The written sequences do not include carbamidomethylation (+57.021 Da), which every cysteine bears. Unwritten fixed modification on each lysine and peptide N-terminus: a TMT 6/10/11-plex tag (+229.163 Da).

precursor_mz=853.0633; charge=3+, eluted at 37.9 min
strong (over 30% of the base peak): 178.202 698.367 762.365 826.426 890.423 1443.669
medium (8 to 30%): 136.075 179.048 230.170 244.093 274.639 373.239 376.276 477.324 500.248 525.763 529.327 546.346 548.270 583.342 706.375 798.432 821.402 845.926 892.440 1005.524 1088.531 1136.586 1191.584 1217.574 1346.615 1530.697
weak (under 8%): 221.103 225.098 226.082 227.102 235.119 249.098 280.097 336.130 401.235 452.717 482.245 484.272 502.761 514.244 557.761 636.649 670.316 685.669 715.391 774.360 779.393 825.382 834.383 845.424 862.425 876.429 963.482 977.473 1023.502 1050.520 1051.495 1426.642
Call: GNM[+15.9949]VDQHSPEEGTRPHFITC
Reliability: almost certain
Other candidates: none
Mods: oxidation on M3 | Molecular formula: C104[13C]4H166N31[15N]O36S2 | Theoretical neutral mass: 2556.1688 Da | Precursor mass error: -0.3 ppm | Protein match: Selenocysteine lyase (Scly, Q9JLI6) | Observed mass: 2556.168 Da | Specificity: one end was not made by the enzyme | Order not fixed by the main ion series: G1-N2, V4-D5, G12-R14, P15-I18
Ions assigned:
* 179.05 = y1
* 280.10 = y2
* 774.36 = y6
* 1088.53 = y9
* 1217.57 = y10
* 1346.62 = y11
* 1443.67 = y12
* 1530.70 = y13
* 834.38 = y14(2+)
* 401.24 = b2
* 548.27 = b3
* 762.37 = b5
* 890.42 = b6
* 514.24 = b7(2+)
* 557.76 = b8(2+)
* 1426.64 = y12-NH3
* 825.38 = y14-H2O(2+)
* 484.27 = b3-CH4SO
* 583.34 = b4-CH4SO
* 698.37 = b5-CH4SO
* 826.43 = b6-CH4SO
* 963.48 = b7-CH4SO
* 1050.52 = b8-CH4SO
* 373.24 = a2
* 862.43 = a6
* 670.32 = int. PEEGTR
* 230.17 = tag ion

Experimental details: Sample: Mus musculus. The sample: run type: fraction series; material: liver; genotype: Hlcs floxed; time: 24 h fasted; tmt mix: eGFP-injected control and iCre-injected Hlcs liver knockout; fraction: 12. The proteins underwent trypsin digestion. MS/MS on Orbitrap Fusion Lumos, fragmentation by HCD.